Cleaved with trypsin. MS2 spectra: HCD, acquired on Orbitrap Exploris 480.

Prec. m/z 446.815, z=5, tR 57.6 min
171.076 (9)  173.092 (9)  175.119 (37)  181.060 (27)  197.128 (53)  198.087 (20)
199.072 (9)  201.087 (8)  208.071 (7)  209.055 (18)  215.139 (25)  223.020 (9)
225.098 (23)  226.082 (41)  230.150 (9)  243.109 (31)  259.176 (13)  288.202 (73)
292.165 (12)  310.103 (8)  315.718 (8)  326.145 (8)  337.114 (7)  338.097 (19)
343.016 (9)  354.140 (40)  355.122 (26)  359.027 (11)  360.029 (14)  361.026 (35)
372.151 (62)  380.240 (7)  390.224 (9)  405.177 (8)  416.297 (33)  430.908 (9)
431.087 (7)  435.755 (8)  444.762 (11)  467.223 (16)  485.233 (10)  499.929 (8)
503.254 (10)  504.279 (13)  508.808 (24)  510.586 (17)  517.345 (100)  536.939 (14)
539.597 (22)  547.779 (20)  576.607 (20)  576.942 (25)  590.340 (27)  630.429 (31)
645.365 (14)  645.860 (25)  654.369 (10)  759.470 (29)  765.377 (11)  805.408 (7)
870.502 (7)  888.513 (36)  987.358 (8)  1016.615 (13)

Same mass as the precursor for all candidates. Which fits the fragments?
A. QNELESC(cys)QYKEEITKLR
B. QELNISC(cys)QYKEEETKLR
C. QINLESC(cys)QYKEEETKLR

Answer A: QNELESC(cys)QYKEEITKLR. Ion matches (b and y): 21 for A, 6 for B and 5 for C.

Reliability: 0.90
Matched peaks: y1 at 175.119, y2 at 288.202, y3 at 416.297, y4 at 517.345, y4^2 at 259.176, y5 at 630.429, y5^2 at 315.718, y6 at 759.470, y6^2 at 380.240, y7 at 888.513, y7^2 at 444.762, y8 at 1016.615, y8^2 at 508.808, y9^2 at 590.340, y10^2 at 654.369, y11^2 at 765.377, y11^3 at 510.586, y12^3 at 539.597, b2 at 243.109, b3 at 372.151, b4 at 485.233, y7-18 at 870.502, y7-18^2 at 435.755, y10-18^2 at 645.365, y10-17^2 at 645.860, b2-18 at 225.098, b2-17 at 226.082, b3-18 at 354.140, b3-17 at 355.122, b4-18 at 467.223, int IT-18 at 197.128, int IT at 215.139, int TK at 230.150, int YK at 292.165